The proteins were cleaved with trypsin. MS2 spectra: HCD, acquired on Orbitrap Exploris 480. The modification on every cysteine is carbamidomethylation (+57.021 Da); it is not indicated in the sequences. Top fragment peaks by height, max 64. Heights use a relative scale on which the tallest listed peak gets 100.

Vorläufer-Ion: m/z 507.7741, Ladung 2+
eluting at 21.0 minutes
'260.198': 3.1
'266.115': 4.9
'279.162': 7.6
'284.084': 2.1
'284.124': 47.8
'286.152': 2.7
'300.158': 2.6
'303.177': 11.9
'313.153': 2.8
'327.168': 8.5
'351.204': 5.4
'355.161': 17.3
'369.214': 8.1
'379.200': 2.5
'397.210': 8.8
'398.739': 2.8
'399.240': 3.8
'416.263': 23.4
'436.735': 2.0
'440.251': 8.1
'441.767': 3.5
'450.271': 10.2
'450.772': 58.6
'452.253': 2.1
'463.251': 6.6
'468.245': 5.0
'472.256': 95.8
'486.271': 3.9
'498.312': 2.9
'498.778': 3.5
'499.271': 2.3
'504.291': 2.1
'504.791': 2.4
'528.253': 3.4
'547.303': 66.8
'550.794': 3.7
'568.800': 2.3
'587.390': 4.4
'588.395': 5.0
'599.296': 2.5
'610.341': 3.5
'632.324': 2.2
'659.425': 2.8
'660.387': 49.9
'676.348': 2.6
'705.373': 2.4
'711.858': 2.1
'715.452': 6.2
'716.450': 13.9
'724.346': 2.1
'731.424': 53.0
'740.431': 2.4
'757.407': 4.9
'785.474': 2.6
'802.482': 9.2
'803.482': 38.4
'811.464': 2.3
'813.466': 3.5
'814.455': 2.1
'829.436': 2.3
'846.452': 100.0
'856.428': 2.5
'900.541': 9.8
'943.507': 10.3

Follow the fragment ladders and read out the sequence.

A neutral mass of 1013.534 Da follows from the precursor at m/z 507.7741 with charge 2+.

Stepping through the y ions from the C-terminus, beginning from water plus a proton (19.018):
y2 303.177: +284.159 = a gap that may be Q + R (this step gives no order)
y3 416.263: +113.086 = L/I
y4 547.303: +131.040 = M
y5 660.387: +113.084 = L/I
y6 731.424: +71.037 = A
y7 846.452: +115.028 = D
y8 943.507: +97.055 = P
Gap between the last y ion and the whole peptide (MH+): 71.03 = A

For the b series, read from the N-terminus and start from a proton (1.007):
b? 284.124: +283.117 = a gap that may be P + W (this step gives no order)
b? 355.161: +71.037 = A
b? 468.245: +113.084 = L/I

So far the sequence reads APDALML(284.159 Da), with masses in place of the unread parts. Read L as L or I.

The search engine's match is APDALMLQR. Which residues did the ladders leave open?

284.159: QR, 284.160 by calculation
Whole peptide: calculated 1013.533 Da, measured 1013.534.

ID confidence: confident, 99%
What each peak is: 266.115 b(3)-H2O+; 284.124 b(3)+; 286.152 y(2)-NH3+; 300.158 int DAL; 303.177 y(2)+; 327.168 a(4)+; 355.161 b(4)+; 397.210 int PDAL; 416.263 y(3)+; 440.251 a(5)+; 463.251 y(8)-H2O++; 468.245 b(5)+; 472.256 y(8)++; 528.253 int PDALM; 547.303 y(4)+; 660.387 y(5)+; 731.424 y(6)+; 846.452 y(7)+; 943.507 y(8)+